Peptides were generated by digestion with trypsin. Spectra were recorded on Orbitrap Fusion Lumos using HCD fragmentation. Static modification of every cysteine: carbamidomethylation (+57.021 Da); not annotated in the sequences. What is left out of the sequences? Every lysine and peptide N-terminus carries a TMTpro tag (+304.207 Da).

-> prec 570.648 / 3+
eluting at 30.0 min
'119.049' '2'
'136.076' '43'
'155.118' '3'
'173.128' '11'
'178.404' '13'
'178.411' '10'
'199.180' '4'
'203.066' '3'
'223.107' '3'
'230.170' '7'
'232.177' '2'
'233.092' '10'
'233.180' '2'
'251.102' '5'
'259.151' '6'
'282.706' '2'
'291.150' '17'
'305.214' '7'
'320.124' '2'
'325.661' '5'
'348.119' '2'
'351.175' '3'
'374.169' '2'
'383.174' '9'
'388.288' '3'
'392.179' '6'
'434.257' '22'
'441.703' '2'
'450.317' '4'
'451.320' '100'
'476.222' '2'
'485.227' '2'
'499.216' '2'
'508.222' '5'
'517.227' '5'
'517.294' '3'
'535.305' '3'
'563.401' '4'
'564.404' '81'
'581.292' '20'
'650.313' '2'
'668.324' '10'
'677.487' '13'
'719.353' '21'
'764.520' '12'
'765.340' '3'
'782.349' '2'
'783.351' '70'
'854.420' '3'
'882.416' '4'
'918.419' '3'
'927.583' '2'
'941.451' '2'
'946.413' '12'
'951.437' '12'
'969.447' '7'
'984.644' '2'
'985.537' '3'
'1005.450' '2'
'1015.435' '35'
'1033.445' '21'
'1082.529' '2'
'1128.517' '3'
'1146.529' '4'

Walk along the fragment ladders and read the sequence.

Precursor m/z 570.648, charge 3+, neutral mass 1708.922 Da.

y ladder, starting at 19.018 for water plus a proton, read from the C-terminus:
y1 451.320: +432.302 = K(+304.21)
y2 564.404: +113.084 = L/I
y3 677.487: +113.083 = L/I
y4 764.520: +87.033 = S
y5 927.583: +163.063 = Y
Intact peptide (MH+) less the final y ion: 782.35 = a gap of unknown composition

b series from the N-terminal end, starting value H+ (1.007):
b1 434.257: +433.250 = E with the terminal +304.21
b2 581.292: +147.035 = M(+15.99)
b3 668.324: +87.032 = S
b4 783.351: +115.027 = D
b5 946.413: +163.062 = Y
b6 1033.445: +87.032 = S
b7 1146.529: +113.084 = L/I
Step from the last b ion to MH+ less water: 545.39 = a mass that would fit K(+304.21) + L/I

Matched peptide: EM(+15.99)SDYSLLK. Calculated mass: 1708.920 Da. Caveat: nothing in these steps tells L from I.

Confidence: 99%
Ions assigned: 451.320 y1+; 564.404 y2+; 282.706 y2++; 677.487 y3+; 764.520 y4+; 927.583 y5+; 434.257 b1+; 581.292 b2+; 668.324 b3+; 783.351 b4+; 946.413 b5+; 1033.445 b6+; 1146.529 b7+; 517.294 b2-CH4SO+; 650.313 b3-H2O+; 719.353 b4-CH4SO+; 765.340 b4-H2O+; 882.416 b5-CH4SO+; 969.447 b6-CH4SO+; 1015.435 b6-H2O+; 1082.529 b7-CH4SO+; 1128.517 b7-H2O+; 918.419 a5+; 1005.450 a6+; 203.066 int SD; 223.107 int YS-CO; 233.092 int YS-H2O; 251.102 int YS; 136.076 Imm-Y; 305.214 whole tag